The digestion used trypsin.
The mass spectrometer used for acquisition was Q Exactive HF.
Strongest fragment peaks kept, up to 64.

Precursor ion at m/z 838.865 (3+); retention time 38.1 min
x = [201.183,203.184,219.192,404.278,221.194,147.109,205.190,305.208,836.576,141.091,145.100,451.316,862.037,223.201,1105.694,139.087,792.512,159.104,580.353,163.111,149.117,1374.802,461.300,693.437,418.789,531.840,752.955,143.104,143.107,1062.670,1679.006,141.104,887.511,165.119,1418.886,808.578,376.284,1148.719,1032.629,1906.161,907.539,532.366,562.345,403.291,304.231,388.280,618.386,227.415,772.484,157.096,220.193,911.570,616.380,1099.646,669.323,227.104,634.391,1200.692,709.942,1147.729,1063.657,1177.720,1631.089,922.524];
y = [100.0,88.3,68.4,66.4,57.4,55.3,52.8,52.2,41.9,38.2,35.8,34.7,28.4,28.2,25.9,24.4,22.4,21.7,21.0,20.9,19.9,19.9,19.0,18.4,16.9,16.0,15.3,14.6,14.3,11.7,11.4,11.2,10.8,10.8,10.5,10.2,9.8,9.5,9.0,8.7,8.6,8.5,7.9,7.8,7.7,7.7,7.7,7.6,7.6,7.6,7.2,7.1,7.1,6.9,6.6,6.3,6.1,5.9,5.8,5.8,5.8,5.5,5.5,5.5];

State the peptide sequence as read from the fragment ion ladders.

The precursor, m/z 838.865 with charge state 3+, has neutral mass 2513.573 Da.

y fragments, read from the C-terminus, starting with one water and one proton (19.018):
y1 451.316: +432.298 = K(+304.21)
y2 580.353: +129.037 = E
y3 693.437: +113.084 = L/I
y4 792.512: +99.075 = V
y5 907.539: +115.027 = D
y? 1679.006: +771.467 = residues not identified by this step
Delta (MH+ - last y): 835.57 = possibly K(+304.21) + V, after taking off the terminal +304.21

b-ion series, N-terminus onward, starting at 1.007 (a proton):
b1 404.278: +403.271 = V with the terminal +304.21
b2 836.576: +432.298 = K(+304.21)
b4 1062.670: +226.094 = possibly E + P

Given the precursor mass, the b ion at 1062.670 and the y ion at 907.539 break bonds that are 545.38 apart: possibly K(+304.21) + L/I

Together the steps give (+304.21)-VK(+304.21)[226.094 Da][545.38 Da]DVLEK(+304.21), with each open stretch written as its mass. L stands for leucine or isoleucine, which have the same mass.

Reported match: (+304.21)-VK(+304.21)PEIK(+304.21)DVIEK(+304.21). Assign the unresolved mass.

PE weighs 226.095, for the gap of 226.094.
IK(+304.21) weighs 545.384, for the gap of 545.38.
Its calculated mass is 2513.587 Da, and the precursor gives 2513.573.

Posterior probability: 0.99
Interpreted peaks: 451.316 is y1, 580.353 is y2, 693.437 is y3, 792.512 is y4, 907.539 is y5, 1679.006 is y9, 404.278 is b1, 836.576 is b2, 418.789 is b2 2+, 1062.670 is b4, 531.840 is b4 2+, 862.037 is b7 2+, 911.570 is b8 2+, 1032.629 is b10 2+, 562.345 is y2-H2O, 376.284 is a1, 808.578 is a2, 772.484 is int(K(+304.21)PEI), 887.511 is int(PEIK(+304.21)D), 305.208 is cleaved tag